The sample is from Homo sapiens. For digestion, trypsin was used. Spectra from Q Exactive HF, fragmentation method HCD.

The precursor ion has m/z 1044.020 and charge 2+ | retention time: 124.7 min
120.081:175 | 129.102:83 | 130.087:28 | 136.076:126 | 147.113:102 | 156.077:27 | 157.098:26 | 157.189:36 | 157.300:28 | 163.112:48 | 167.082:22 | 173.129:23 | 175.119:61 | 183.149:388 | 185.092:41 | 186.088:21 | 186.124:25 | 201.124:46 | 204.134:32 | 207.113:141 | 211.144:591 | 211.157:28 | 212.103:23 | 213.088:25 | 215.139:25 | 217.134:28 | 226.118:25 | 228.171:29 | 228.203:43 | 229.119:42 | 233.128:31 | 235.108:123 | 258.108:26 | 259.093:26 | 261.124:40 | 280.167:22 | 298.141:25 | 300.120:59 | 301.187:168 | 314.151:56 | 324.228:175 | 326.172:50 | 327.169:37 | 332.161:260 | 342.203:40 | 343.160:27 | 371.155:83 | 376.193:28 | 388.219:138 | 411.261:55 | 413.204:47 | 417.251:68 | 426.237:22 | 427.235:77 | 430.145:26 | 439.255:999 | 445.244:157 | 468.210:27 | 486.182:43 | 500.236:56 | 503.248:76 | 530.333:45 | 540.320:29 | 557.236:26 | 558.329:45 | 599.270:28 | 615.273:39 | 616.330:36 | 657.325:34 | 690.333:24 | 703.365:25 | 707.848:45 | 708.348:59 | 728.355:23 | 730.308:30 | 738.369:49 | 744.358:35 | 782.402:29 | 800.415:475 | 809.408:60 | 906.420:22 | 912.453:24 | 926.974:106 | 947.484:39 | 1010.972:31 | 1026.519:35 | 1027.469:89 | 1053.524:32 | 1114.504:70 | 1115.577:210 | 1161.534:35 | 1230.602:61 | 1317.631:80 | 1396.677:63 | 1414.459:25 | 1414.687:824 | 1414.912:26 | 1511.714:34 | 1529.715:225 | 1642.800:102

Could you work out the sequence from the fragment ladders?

The 2+ precursor at m/z 1044.020 corresponds to a neutral mass of 2086.025 Da.

y series (read from the C-terminus; start 19.018, water plus a proton):
y1 147.113: +128.095 = K
y2 204.134: +57.021 = G
y3 301.187: +97.053 = P
y4 388.219: +87.032 = S
y5 503.248: +115.029 = D
y6 616.330: +113.082 = L/I
y7 703.365: +87.035 = S
y8 800.415: +97.050 = P
y9 947.484: +147.069 = F
y11 1115.577: +168.093 = a mass that would fit A + P
y12 1230.602: +115.025 = D
y13 1317.631: +87.029 = S
y14 1414.687: +97.056 = P
y15 1529.715: +115.028 = D
y16 1642.800: +113.085 = L/I
Remainder from the last y ion to MH+: 444.23 = a stretch that the mass alone does not identify

Starting from a proton (1.007), the b series reads from the N-terminus:
b2 235.108: +234.101 = a mass that would fit A + Y, or F + S, or H + P
b3 332.161: +97.053 = P
b4 445.244: +113.083 = L/I
b5 558.329: +113.085 = L/I

What the steps support is {234.101}PLLDPSD{168.093}FPSLDSPGK; they leave the rest open. I and L are not distinguished.

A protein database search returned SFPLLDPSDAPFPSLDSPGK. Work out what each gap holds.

234.101: SF, 234.100 by calculation
168.093: AP, 168.090 by calculation
The whole peptide comes to 2086.026 Da, against 2086.025 measured.

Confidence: high
Marked peaks: 120.08: immonium F, 129.10: y1-H2O, 130.09: y1-NH3, 147.11: y1, 157.10: int(PS-CO), 167.08: int(PS-H2O), 173.13: int(SL-CO), 183.15: int(PL-CO), 185.09: int(PS), 186.12: y2-H2O, 201.12: int(SL), 204.13: y2, 207.11: a2, 211.14: int(PL), 213.09: int(DP), 229.12: int(LD), 235.11: b2, 300.12: int(DPS), 301.19: y3, 314.15: b3-H2O, 324.23: int(PLL), 326.17: int(LDP), 332.16: b3, 342.20: int(LLD), 371.16: int(PSDA), 388.22: y4, 413.20: int(LDPS), 417.25: a4, 427.24: b4-H2O, 439.26: int(PLLD), 445.24: b4, 468.21: int(PSDAP), 500.24: int(PSLDS), 503.25: y5, 530.33: a5, 540.32: b5-H2O, 558.33: b5, 615.27: int(PSDAPF), 616.33: y6, 657.33: int(PFPSLD), 703.37: y7, 707.85: y14²⁺, 708.35: y14²⁺ M+1, 782.40: y8-H2O, 800.42: y8, 926.97: y18²⁺, 947.48: y9, 1026.52: y10-H2O, 1115.58: y11, 1230.60: y12, 1317.63: y13, 1396.68: y14-H2O, 1414.69: y14, 1511.71: y15-H2O, 1529.72: y15, 1642.80: y16